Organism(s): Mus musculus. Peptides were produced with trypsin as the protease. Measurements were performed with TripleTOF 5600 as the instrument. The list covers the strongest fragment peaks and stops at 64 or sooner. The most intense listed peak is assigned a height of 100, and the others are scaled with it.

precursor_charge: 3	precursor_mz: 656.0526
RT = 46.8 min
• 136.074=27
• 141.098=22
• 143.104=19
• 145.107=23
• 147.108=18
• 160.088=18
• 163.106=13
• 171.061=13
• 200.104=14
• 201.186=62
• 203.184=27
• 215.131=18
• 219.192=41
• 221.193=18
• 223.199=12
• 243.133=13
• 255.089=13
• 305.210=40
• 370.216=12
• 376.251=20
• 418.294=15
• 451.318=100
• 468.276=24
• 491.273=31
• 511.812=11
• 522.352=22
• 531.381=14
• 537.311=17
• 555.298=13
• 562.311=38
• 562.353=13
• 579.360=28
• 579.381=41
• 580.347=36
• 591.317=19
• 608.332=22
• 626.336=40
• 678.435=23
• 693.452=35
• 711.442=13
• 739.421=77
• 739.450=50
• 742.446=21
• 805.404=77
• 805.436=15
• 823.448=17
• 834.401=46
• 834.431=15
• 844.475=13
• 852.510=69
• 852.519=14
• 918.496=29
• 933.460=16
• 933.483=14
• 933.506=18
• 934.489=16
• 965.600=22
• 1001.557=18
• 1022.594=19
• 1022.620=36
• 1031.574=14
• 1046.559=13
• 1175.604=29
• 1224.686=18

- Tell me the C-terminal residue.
  K = lysine.

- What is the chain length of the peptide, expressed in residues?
  13 amino acid residues.

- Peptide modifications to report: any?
  Yes, the peptide carries an iTRAQ 8-plex tag on the N-terminus and an iTRAQ 8-plex tag on K13.

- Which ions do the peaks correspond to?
  immonium Y at 136.074 | intact tag at 305.210 | y1 at 451.318 | b1 at 468.276 | y2 at 522.352 | b2 at 555.298 | y3-NH3 at 562.353 | y3 at 579.381 | b3-H2O at 608.332 | b3 at 626.336 | b4 at 739.421 | y4 at 742.446 | b5 at 852.510 | b6 at 965.600 | y7 at 1001.557 | b7 at 1022.620 | b9 at 1224.686

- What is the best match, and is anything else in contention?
  [+304.2054]-YSALIIGMAYGAK[+304.2054]
Conf.: 90%

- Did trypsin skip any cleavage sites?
  Zero.

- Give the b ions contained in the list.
  b1, b2, b3, b4, b5, b6, b7 and b9.

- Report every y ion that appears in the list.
  y1, y2, y3, y4 and y7.